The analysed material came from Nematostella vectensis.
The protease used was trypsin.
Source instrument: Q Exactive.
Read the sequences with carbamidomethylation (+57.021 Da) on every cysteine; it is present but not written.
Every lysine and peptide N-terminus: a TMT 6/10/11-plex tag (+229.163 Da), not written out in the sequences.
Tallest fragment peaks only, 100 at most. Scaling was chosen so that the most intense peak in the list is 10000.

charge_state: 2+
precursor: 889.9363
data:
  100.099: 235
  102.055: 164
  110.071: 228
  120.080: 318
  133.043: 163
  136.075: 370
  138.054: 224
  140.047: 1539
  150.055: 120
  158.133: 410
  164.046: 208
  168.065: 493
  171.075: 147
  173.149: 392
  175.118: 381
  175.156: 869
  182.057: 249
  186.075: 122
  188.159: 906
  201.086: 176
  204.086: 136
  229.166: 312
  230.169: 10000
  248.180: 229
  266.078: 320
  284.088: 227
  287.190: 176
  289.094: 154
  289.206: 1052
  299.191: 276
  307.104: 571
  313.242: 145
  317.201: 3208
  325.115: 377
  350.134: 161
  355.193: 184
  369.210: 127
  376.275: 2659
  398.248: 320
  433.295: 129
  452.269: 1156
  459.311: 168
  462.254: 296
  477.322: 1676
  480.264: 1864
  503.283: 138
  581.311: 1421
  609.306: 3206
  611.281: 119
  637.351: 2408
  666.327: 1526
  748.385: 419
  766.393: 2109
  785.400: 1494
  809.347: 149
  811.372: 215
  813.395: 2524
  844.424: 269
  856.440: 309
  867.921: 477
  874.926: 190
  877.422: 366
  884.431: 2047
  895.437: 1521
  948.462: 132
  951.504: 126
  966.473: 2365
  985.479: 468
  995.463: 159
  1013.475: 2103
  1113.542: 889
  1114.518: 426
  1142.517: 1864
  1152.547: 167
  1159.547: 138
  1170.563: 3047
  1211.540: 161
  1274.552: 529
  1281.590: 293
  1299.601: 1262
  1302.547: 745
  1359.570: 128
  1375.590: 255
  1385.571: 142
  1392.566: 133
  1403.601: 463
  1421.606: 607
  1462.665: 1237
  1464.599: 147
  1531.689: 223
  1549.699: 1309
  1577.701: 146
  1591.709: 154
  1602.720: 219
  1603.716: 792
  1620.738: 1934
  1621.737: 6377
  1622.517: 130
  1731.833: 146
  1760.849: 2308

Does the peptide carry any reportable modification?
No, nothing to report.

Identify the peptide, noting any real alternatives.
SYEGFAEECTK (prob. 99%)

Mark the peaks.
y1 (376.275) | y2 (477.322) | y3 (637.351) | y4 (766.393) | y5 (895.437) | y6 (966.473) | y7 (1113.542) | y8 (1170.563) | y9 (1299.601) | y10 (1462.665) | b1 (317.201) | b2 (480.264) | b3 (609.306) | b4 (666.327) | b5 (813.395) | b6 (884.431) | b7 (1013.475) | b8 (1142.517) | b9 (1302.547) | b10 (1403.601) | y2-18 (459.311) | y4-18 (748.385) | y5-18 (877.422) | y6-18 (948.462) | y8-18 (1152.547) | y9-18 (1281.590) | b2-18 (462.254) | b7-18 (995.463) | b10-18 (1385.571) | a1 (289.206) | a2 (452.269) | a3 (581.311) | a5 (785.400) | a6 (856.440) | a7 (985.479) | a8 (1114.518) | a9 (1274.552) | a10 (1375.590) | int AE (201.086) | int YEG (350.134) | Imm-E (102.055) | Imm-F (120.080) | Imm-C(cam) (133.043) | Imm-Y (136.075) | intact tag (230.169)

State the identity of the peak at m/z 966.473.
At m/z 966.473 the ion is y6, which denotes the last 6 residues (AEECTK), charge 1+.